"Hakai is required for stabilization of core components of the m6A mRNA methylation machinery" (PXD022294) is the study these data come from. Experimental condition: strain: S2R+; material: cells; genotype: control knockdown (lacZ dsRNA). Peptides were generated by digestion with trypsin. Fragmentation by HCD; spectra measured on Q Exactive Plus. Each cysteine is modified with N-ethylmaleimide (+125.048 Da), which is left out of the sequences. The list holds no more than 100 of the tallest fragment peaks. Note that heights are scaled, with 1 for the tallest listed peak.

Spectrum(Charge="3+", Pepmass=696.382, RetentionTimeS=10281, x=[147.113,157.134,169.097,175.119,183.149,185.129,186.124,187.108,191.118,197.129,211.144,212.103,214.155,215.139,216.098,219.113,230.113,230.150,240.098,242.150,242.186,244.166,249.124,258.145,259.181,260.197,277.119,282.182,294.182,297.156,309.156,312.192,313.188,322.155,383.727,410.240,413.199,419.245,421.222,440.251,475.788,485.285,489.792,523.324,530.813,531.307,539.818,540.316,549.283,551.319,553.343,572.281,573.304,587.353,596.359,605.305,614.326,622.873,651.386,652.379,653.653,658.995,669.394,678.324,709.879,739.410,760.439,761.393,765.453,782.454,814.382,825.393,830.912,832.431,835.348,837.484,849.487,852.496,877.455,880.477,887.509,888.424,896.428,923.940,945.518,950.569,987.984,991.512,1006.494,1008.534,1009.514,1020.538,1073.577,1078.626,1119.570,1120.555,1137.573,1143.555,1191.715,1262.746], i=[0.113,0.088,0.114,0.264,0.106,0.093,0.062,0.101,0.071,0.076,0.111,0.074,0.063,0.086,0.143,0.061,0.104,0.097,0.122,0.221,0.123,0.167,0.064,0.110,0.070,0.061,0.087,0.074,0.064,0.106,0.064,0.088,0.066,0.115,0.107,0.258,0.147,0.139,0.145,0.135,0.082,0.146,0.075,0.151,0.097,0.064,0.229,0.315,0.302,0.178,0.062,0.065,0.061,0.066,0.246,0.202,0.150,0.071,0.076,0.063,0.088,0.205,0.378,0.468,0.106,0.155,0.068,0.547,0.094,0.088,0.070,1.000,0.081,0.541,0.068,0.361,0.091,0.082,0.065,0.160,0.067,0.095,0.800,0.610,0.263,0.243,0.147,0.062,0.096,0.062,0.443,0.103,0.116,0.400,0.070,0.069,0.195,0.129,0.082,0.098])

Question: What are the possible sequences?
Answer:
1. KTPLTQPALQLAFEQVM(+15.99)R, near certain, 99%

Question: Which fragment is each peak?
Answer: 825.393 y6 | 896.428 y7 | 761.393 y6-CH4SO | 832.431 y7-CH4SO | 678.324 y5 | 1009.514 y8 | 1078.626 b10 | 669.394 b6 | 837.484 b8 | 549.283 y4 | 175.119 y1 | 945.518 y8-CH4SO | 410.240 b8-H2O++ | 596.359 b11++ | 950.569 b9 | 539.818 b10++ | 242.150 int. LQ | 1137.573 y9 | 523.324 b5-H2O | 614.326 y5-CH4SO | 413.199 y6++ | 485.285 y4-CH4SO | 421.222 y3 | 419.245 b8++ | 440.251 int. PLTQ | 1073.577 y9-CH4SO | 322.155 y2 | 169.097 int. PA | 211.144 int. PL | 383.727 b7++ | 183.149 int. PL-CO | 709.879 y12++ | 297.156 int. QPA | 230.113 int. TQ | 1262.746 b12 | 230.150 b2 | 530.813 b10-H2O++ | 185.129 int. AL | 312.192 int. TPL | 157.134 int. AL-CO | 277.119 int. FE | 215.139 int. LT | 1191.715 b11 | 475.788 b9++ | 651.386 b6-H2O | 197.129 int. LT-H2O | 282.182 int. PAL | 212.103 int. TQ-H2O | 191.118 int. AF-CO | 622.873 b12-H2O++ | 1119.570 y9-H2O | 1120.555 y9-NH3 | 587.353 b11-H2O++ | 313.188 int. ALQ | 294.182 int. TPL-H2O | 531.307 b10-NH3++ | 249.124 int. FE-CO | 214.155 int. LQ-CO | 991.512 y8-H2O | 219.113 int. AF

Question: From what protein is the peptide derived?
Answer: Ubiquitin conjugation factor E4 B (Ube4B, Q9VK44), residues 367 to 384.

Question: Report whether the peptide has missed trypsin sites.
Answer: 1 (after K1).

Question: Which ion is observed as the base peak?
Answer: For m/z 825.393, the assignment is y6: the last 6 residues (FEQVMR), charge 1+.